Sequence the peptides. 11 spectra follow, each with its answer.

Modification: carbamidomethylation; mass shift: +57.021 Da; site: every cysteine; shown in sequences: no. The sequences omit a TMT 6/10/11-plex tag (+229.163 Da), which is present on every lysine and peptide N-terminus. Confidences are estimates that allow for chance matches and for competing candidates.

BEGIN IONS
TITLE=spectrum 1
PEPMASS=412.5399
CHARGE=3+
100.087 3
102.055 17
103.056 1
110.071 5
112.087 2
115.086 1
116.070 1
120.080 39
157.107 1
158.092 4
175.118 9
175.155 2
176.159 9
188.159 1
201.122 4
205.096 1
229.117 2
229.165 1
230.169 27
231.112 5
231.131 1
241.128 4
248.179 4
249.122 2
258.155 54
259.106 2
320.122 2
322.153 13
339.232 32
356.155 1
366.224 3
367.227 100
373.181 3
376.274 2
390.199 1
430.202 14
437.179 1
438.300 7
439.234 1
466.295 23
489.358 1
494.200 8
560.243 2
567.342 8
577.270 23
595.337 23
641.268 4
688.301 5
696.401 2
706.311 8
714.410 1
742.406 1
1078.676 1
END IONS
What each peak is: 175.118 -> y1 +R; 322.153 -> y2 +M[+15.9949]; 437.179 -> y3 +D; 494.200 -> y4 +G; 641.268 -> y5 +F; 367.227 -> b1 +H; 466.295 -> b2 +V; 595.337 -> b3 +E; 742.406 -> b4 +F; 157.107 -> y1-H2O; 158.092 -> y1-NH3; 258.155 -> y2-CH4SO; 373.181 -> y3-CH4SO; 430.202 -> y4-CH4SO; 577.270 -> y5-CH4SO; 706.311 -> y6-CH4SO; 339.232 -> a1; 438.300 -> a2; 567.342 -> a3; 714.410 -> a4; 201.122 -> internal-VE-CO; 205.096 -> internal-FG; 229.117 -> internal-VE; 320.122 -> internal-FGD; 102.055 -> imm(E); 110.071 -> imm(H); 112.087 -> imm(R-NH3); 120.080 -> imm(F); 230.169 -> tag ion
Likeliest peptide: HVEFGDM[+15.9949]R
Estimated confidence: very high, 99%
Calculated mass: 1234.5967 Da
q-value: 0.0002
Protein match: VWFA domain-containing protein (NEMVEDRAFT_v1g207953, A7S7E3)
Organism: Nematostella vectensis

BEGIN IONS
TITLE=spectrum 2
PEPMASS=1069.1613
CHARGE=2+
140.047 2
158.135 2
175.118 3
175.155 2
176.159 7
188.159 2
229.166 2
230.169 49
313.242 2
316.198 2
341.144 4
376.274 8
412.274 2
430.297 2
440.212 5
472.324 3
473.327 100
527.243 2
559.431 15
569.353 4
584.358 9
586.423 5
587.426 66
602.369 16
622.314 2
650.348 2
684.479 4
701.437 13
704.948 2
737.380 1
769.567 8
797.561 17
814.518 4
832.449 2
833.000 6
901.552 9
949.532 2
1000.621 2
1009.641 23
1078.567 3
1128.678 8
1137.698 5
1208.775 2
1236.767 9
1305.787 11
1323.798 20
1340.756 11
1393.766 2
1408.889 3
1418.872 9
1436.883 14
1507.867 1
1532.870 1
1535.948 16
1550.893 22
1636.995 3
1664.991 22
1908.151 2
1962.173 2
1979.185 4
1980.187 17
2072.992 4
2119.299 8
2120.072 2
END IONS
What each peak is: 376.274 -> y1 +K; 473.327 -> y2 +P; 602.369 -> y3 +E; 701.437 -> y4 +V; 814.518 -> y5 +I; 901.552 -> y6 +S; 1000.621 -> y7 +V; 1128.678 -> y8 +Q; 1340.756 -> y10 +PD; 1550.893 -> y12 +PL; 587.426 -> b1 +K; 684.479 -> b2 +P; 797.561 -> b3 +L; 1009.641 -> b5 +PD; 1137.698 -> b6 +Q; 569.353 -> b6^2+; 1236.767 -> b7 +V; 1323.798 -> b8 +S; 1436.883 -> b9 +I; 1535.948 -> b10 +V; 1664.991 -> b11 +E; 833.000 -> b11^2+; 584.358 -> y3-H2O; 1532.870 -> y12-H2O; 1305.787 -> b8-H2O; 1418.872 -> b9-H2O; 559.431 -> a1; 769.567 -> a3; 1208.775 -> a7; 1408.889 -> a9; 1636.995 -> a11; 341.144 -> internal-PDQ; 440.212 -> internal-PDQV; 527.243 -> internal-PDQVS; 650.348 -> internal-PLPDQV; 230.169 -> tag ion
Likeliest peptide: KPLPDQVSIVEPK
Estimated confidence: very high, 99%
Calculated mass: 2136.3127 Da
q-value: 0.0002
Protein match: 40S ribosomal protein S3 (NEMVEDRAFT_v1g158071, A7RFX1)
Organism: Nematostella vectensis

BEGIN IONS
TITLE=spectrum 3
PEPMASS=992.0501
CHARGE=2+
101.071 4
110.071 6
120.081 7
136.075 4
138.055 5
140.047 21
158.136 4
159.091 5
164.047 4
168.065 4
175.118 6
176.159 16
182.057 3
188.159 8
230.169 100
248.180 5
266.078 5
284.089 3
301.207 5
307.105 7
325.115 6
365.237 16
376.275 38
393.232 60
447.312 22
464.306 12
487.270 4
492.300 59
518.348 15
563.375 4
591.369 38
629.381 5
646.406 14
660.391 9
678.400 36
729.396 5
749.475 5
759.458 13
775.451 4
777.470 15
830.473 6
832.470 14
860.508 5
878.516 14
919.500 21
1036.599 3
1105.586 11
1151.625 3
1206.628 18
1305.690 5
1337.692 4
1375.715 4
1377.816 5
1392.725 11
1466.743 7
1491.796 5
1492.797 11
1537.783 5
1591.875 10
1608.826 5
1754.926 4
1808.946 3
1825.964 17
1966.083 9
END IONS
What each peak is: 376.275 -> y1 +K; 447.312 -> y2 +A; 518.348 -> y3 +A; 646.406 -> y4 +Q; 775.451 -> y5 +E; 832.470 -> y6 +G; 919.500 -> y7 +S; 1105.586 -> y8 +W; 1206.628 -> y9 +T; 1305.690 -> y10 +V; 1392.725 -> y11 +S; 1491.796 -> y12 +V; 393.232 -> b1 +Y; 492.300 -> b2 +V; 591.369 -> b3 +V; 678.400 -> b4 +S; 777.470 -> b5 +V; 878.516 -> b6 +T; 1151.625 -> b8 +WS; 1337.692 -> b10 +GE; 629.381 -> y4-NH3; 660.391 -> b4-H2O; 759.458 -> b5-H2O; 860.508 -> b6-H2O; 365.237 -> a1; 464.306 -> a2; 563.375 -> a3; 749.475 -> a5; 101.071 -> imm(Q); 136.075 -> imm(Y); 159.091 -> imm(W); 230.169 -> tag ion
Likeliest peptide: YVVSVTWSGEQAAK
Estimated confidence: very high, 99%
Calculated mass: 1982.0879 Da
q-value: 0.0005
Protein match: Calponin-homology (CH) domain-containing protein (NEMVEDRAFT_v1g239614, A7RNL3)
Organism: Nematostella vectensis

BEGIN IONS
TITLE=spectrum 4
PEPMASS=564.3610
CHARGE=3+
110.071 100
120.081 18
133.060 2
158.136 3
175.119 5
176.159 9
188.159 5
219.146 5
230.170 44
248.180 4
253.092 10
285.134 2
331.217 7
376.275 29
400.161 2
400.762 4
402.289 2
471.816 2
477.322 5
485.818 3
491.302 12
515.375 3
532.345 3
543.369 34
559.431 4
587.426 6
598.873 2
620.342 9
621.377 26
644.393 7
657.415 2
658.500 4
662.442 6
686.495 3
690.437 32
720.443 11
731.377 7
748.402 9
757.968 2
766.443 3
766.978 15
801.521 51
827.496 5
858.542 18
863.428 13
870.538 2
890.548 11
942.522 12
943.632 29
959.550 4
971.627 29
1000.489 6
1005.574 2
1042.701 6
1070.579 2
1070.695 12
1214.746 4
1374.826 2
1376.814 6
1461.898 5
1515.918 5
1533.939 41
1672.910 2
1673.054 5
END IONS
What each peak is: 376.275 -> y1 +K; 477.322 -> y2 +T; 621.377 -> y4 +GS; 720.443 -> y5 +V; 890.548 -> y7 +GL; 1005.574 -> y8 +D; 587.426 -> b1 +K; 686.495 -> b2 +V; 801.521 -> b3 +D; 858.542 -> b4 +G; 971.627 -> b5 +L; 1070.695 -> b6 +V; 1214.746 -> b8 +GS; 598.873 -> b8-H2O^2+; 559.431 -> a1; 658.500 -> a2; 943.632 -> a5; 1042.701 -> a6; 230.170 -> tag ion
Likeliest peptide: KVDGLVGSTK
Estimated confidence: very high, 99%
Calculated mass: 1690.0598 Da
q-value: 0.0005
Protein match: Uncharacterized protein (NEMVEDRAFT_v1g140538, A7RTN2)
Organism: Nematostella vectensis

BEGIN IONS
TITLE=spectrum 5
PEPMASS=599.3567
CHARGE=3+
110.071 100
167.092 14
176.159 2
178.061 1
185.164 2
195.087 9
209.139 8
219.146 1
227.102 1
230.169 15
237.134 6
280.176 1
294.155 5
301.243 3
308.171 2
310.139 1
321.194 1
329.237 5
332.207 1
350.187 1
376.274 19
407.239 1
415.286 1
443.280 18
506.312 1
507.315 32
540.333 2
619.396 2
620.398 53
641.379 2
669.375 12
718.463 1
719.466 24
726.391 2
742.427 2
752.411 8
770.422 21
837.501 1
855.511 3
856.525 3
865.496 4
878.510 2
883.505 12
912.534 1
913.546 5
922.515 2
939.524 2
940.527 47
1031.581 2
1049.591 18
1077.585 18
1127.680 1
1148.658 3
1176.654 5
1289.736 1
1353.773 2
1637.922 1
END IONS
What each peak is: 376.274 -> y1 +K; 507.315 -> y2 +M; 620.398 -> y3 +I; 719.466 -> y4 +V; 856.525 -> y5 +H; 913.546 -> y6 +G; 1127.680 -> y8 +TL; 1353.773 -> y10 +PE; 329.237 -> b1 +V; 443.280 -> b2 +N; 540.333 -> b3 +P; 669.375 -> b4 +E; 770.422 -> b5 +T; 883.505 -> b6 +L; 940.527 -> b7 +G; 1077.585 -> b8 +H; 1176.654 -> b9 +V; 1289.736 -> b10 +I; 752.411 -> b5-H2O; 865.496 -> b6-H2O; 922.515 -> b7-H2O; 301.243 -> a1; 415.286 -> a2; 641.379 -> a4; 742.427 -> a5; 855.511 -> a6; 912.534 -> a7; 1049.591 -> a8; 1148.658 -> a9; 167.092 -> internal-GH-CO; 195.087 -> internal-GH; 209.139 -> internal-HV-CO; 227.102 -> internal-PE; 237.134 -> internal-HV; 294.155 -> internal-GHV; 308.171 -> internal-LGH; 407.239 -> internal-LGHV; 110.071 -> imm(H); 230.169 -> tag ion
Likeliest peptide: VNPETLGHVIMK
Estimated confidence: very high, 99%
Calculated mass: 1795.0432 Da
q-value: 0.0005
Protein match: VWFA domain-containing protein (NEMVEDRAFT_v1g207953, A7S7E3)
Organism: Nematostella vectensis

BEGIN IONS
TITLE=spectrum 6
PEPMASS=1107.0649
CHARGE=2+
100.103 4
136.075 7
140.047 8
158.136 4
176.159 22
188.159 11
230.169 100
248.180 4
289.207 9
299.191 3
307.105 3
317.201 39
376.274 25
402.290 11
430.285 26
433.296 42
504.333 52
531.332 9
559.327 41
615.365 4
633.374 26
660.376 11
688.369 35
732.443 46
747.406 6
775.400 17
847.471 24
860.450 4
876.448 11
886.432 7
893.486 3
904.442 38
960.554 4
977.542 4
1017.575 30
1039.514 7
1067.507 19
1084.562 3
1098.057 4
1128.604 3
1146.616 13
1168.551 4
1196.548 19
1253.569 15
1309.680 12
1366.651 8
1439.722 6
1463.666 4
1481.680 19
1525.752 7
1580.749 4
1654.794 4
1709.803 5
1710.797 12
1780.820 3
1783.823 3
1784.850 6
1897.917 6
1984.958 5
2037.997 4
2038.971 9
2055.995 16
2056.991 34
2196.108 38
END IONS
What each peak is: 376.274 -> y1 +K; 433.296 -> y2 +G; 504.333 -> y3 +A; 633.374 -> y4 +E; 732.443 -> y5 +V; 847.471 -> y6 +D; 960.554 -> y7 +I; 1017.575 -> y8 +G; 1146.616 -> y9 +E; 1309.680 -> y10 +Y; 1525.752 -> y12 +SE; 1654.794 -> y13 +E; 1783.823 -> y14 +E; 317.201 -> b1 +S; 430.285 -> b2 +L; 559.327 -> b3 +E; 688.369 -> b4 +E; 775.400 -> b5 +S; 904.442 -> b6 +E; 1067.507 -> b7 +Y; 1196.548 -> b8 +E; 1253.569 -> b9 +G; 1366.651 -> b10 +I; 1481.680 -> b11 +D; 1580.749 -> b12 +V; 1709.803 -> b13 +E; 1780.820 -> b14 +A; 615.365 -> y4-H2O; 1128.604 -> y9-H2O; 886.432 -> b6-H2O; 1463.666 -> b11-H2O; 289.207 -> a1; 402.290 -> a2; 531.332 -> a3; 660.376 -> a4; 747.406 -> a5; 876.448 -> a6; 1039.514 -> a7; 1168.551 -> a8; 1098.057 -> prec-H2O^2+; 136.075 -> imm(Y); 230.169 -> tag ion
Likeliest peptide: SLEESEYEGIDVEAGK
Estimated confidence: very high, 99%
Calculated mass: 2212.1153 Da
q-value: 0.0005
Protein match: Uncharacterized protein (NEMVEDRAFT_v1g223229, A7T734)
Organism: Nematostella vectensis

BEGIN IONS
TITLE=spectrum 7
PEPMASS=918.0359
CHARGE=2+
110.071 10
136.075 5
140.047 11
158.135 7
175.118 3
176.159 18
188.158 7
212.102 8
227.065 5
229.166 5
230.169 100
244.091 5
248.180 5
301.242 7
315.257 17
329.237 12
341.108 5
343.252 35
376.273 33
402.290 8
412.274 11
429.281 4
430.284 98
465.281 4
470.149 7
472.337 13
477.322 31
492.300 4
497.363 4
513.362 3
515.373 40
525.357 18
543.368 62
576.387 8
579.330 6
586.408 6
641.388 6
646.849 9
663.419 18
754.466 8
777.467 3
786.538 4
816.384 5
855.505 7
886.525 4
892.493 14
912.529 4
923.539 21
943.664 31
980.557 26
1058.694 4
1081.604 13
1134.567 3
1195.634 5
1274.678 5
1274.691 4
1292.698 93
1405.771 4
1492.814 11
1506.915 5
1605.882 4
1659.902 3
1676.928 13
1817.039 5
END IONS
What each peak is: 376.273 -> y1 +K; 477.322 -> y2 +T; 576.387 -> y3 +V; 663.419 -> y4 +S; 923.539 -> y6 +PY; 980.557 -> y7 +G; 1081.604 -> y8 +T; 1292.698 -> y10 +PN; 646.849 -> y10^2+; 1405.771 -> y11 +I; 1492.814 -> y12 +S; 343.252 -> b1 +L; 430.284 -> b2 +S; 543.368 -> b3 +I; 754.466 -> b5 +PN; 855.505 -> b6 +T; 912.529 -> b7 +G; 1274.691 -> y10-H2O; 412.274 -> b2-H2O; 525.357 -> b3-H2O; 315.257 -> a1; 402.290 -> a2; 515.373 -> a3; 212.102 -> internal-PN; 136.075 -> imm(Y); 230.169 -> tag ion
Likeliest peptide: LSIPNTGPYSVTK
Estimated confidence: very high, 99%
Calculated mass: 1834.0606 Da
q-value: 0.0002

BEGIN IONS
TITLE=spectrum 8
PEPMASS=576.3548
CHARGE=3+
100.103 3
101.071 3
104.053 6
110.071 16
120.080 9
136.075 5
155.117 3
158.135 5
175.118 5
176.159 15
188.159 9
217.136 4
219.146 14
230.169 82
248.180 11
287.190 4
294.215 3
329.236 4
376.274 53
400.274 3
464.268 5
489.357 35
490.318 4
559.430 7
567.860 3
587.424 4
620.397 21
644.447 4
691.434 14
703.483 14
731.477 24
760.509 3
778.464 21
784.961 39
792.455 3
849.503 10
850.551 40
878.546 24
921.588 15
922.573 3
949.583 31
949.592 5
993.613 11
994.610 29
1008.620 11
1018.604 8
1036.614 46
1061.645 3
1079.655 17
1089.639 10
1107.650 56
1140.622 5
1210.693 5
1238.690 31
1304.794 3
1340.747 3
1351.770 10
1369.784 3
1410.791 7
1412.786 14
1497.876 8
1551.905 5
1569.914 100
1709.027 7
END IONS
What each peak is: 376.274 -> y1 +K; 489.357 -> y2 +L; 620.397 -> y3 +M; 691.434 -> y4 +A; 778.464 -> y5 +S; 849.503 -> y6 +A; 1140.622 -> y9 +GSF; 587.424 -> b1 +K; 294.215 -> b1^2+; 644.447 -> b2 +G; 731.477 -> b3 +S; 878.546 -> b4 +F; 949.583 -> b5 +A; 1036.614 -> b6 +S; 1107.650 -> b7 +A; 1238.690 -> b8 +M; 1351.770 -> b9 +L; 1018.604 -> b6-H2O; 1089.639 -> b7-H2O; 559.430 -> a1; 703.483 -> a3; 850.551 -> a4; 921.588 -> a5; 1008.620 -> a6; 1079.655 -> a7; 1210.693 -> a8; 104.053 -> imm(M); 120.080 -> imm(F); 230.169 -> tag ion
Likeliest peptide: KGSFASAMLK
Estimated confidence: very high, 99%
Calculated mass: 1726.0420 Da
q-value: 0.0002
Protein match: Integrin alpha-2 domain-containing protein (NEMVEDRAFT_v1g238305, A7RHH6)
Organism: Nematostella vectensis

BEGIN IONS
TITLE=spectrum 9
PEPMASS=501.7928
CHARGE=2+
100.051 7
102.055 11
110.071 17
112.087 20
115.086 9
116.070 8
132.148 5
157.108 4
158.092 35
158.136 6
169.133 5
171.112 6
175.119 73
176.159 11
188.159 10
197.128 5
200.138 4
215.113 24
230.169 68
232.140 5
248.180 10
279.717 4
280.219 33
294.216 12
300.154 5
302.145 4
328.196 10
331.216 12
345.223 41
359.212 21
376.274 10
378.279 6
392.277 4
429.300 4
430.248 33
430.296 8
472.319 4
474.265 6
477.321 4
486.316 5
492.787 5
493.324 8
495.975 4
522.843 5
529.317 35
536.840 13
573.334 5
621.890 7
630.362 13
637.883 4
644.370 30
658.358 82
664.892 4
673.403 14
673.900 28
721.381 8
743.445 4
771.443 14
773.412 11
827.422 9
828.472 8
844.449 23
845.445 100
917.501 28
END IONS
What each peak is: 175.119 -> y1 +R; 232.140 -> y2 +G; 345.223 -> y3 +L; 474.265 -> y4 +E; 573.334 -> y5 +V; 644.370 -> y6 +A; 359.212 -> b1 +E; 430.248 -> b2 +A; 529.317 -> b3 +V; 658.358 -> b4 +E; 771.443 -> b5 +L; 157.108 -> y1-H2O; 158.092 -> y1-NH3; 215.113 -> y2-NH3; 328.196 -> y3-NH3; 331.216 -> a1; 630.362 -> a4; 743.445 -> a5; 492.787 -> prec-H2O^2+; 171.112 -> internal-AV; 300.154 -> internal-AVE; 102.055 -> imm(E); 112.087 -> imm(R-NH3); 230.169 -> tag ion
Likeliest peptide: EAVELGR
Estimated confidence: very high, 99%
Calculated mass: 1001.5708 Da
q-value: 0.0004
Protein match: receptor protein-tyrosine kinase (NEMVEDRAFT_v1g1620, A7SZN9)
Organism: Nematostella vectensis

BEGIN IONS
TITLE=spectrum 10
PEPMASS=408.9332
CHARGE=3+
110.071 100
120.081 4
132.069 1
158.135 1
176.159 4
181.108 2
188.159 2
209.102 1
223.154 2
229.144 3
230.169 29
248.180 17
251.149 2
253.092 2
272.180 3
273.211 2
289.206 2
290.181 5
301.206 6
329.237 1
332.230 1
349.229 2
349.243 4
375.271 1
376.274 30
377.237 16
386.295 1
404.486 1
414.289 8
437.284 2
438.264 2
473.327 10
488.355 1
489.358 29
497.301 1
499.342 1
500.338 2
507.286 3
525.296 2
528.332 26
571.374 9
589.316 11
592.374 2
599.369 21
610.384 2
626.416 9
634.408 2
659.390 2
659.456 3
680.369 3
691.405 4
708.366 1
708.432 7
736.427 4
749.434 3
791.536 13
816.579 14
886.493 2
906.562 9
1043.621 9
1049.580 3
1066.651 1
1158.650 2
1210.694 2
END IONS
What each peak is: 376.274 -> y1 +K; 489.358 -> y2 +L; 626.416 -> y3 +H; 349.229 -> y4^2+ +A; 301.206 -> b1 +A; 414.289 -> b2 +L; 528.332 -> b3 +N; 599.369 -> b4 +A; 736.427 -> b5 +H; 273.211 -> a1; 386.295 -> a2; 500.338 -> a3; 571.374 -> a4; 708.432 -> a5; 181.108 -> internal-AH-CO; 209.102 -> internal-AH; 223.154 -> internal-HL-CO; 251.149 -> internal-HL; 110.071 -> imm(H); 230.169 -> tag ion
Likeliest peptide: ALNAHLK
Estimated confidence: very high, 99%
Calculated mass: 1223.7756 Da
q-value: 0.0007
Protein match: Structural maintenance of chromosomes protein (NEMVEDRAFT_v1g237840, A7RFF3)
Organism: Nematostella vectensis

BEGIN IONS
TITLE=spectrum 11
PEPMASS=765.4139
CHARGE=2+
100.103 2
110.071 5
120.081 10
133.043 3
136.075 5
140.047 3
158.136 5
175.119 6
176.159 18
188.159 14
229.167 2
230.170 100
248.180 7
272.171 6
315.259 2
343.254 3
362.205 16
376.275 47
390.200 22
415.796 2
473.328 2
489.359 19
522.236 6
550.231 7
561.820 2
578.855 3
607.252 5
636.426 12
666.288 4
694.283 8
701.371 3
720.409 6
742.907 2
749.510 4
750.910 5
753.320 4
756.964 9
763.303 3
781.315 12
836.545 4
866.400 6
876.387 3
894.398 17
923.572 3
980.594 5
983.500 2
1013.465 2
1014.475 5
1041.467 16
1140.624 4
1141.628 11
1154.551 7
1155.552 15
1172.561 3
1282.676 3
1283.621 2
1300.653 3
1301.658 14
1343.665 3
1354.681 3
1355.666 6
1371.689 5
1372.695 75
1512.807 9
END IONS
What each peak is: 376.275 -> y1 +K; 489.359 -> y2 +L; 636.426 -> y3 +F; 749.510 -> y4 +L; 836.545 -> y5 +S; 923.572 -> y6 +S; 980.594 -> y7 +G; 1140.624 -> y8 +C; 390.200 -> b1 +C; 550.231 -> b2 +C; 607.252 -> b3 +G; 694.283 -> b4 +S; 781.315 -> b5 +S; 894.398 -> b6 +L; 1041.467 -> b7 +F; 1154.551 -> b8 +L; 763.303 -> b5-H2O; 876.387 -> b6-H2O; 362.205 -> a1; 522.236 -> a2; 666.288 -> a4; 753.320 -> a5; 866.400 -> a6; 1013.465 -> a7; 120.081 -> imm(F); 133.043 -> imm(C(cam)); 230.170 -> tag ion
Likeliest peptide: CCGSSLFLK
Estimated confidence: very high, 99%
Calculated mass: 1528.8148 Da
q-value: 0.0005
Protein match: ABC transporter domain-containing protein (NEMVEDRAFT_v1g82333, A7RI12)
Organism: Nematostella vectensis

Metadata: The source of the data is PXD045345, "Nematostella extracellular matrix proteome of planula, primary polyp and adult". Sample: Nematostella vectensis. The study defines the extracellular matrix proteome (matrisome) of the sea anemone Nematostella vectensis and how it changes across life stages. Decellularized mesoglea from planula larvae (3 dpf), primary polyps (10 dpf) and adults was analysed in biological triplicates by TMT9plex quantitative proteomics with high pH fractionation. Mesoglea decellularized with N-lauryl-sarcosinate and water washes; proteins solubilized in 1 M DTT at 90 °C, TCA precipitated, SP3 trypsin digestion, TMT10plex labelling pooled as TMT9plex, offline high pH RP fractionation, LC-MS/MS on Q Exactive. The proteins had been digested by trypsin. What were the spectra measured on? Q Exactive.